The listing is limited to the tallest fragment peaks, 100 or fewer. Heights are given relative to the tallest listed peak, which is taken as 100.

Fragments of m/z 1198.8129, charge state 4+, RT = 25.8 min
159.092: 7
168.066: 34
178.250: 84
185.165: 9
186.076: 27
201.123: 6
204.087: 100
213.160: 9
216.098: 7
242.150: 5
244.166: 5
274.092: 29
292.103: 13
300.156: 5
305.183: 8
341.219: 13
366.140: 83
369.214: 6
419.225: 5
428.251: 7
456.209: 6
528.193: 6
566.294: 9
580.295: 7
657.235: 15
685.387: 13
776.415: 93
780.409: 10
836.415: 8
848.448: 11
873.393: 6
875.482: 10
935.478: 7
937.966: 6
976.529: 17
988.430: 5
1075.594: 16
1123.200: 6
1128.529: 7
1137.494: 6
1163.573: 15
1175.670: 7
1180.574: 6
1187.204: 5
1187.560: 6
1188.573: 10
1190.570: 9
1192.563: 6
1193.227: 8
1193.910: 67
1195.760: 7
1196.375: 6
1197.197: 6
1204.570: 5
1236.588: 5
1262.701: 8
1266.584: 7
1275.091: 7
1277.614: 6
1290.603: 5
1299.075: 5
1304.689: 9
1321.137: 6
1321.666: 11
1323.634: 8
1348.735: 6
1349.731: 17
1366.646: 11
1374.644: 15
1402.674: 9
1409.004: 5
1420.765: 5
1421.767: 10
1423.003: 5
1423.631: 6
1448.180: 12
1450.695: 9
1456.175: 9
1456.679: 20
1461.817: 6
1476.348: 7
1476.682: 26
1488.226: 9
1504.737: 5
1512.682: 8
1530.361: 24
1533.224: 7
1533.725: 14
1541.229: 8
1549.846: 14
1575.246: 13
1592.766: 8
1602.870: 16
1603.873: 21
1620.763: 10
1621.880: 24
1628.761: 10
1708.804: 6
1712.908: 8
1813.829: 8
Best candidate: none found

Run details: Organism(s): Homo sapiens. Recorded for this sample: material: blood plasma IgG; clinical group: healthy control. Protease: trypsin. Recorded with HCD fragmentation (instrument: Orbitrap Fusion Lumos).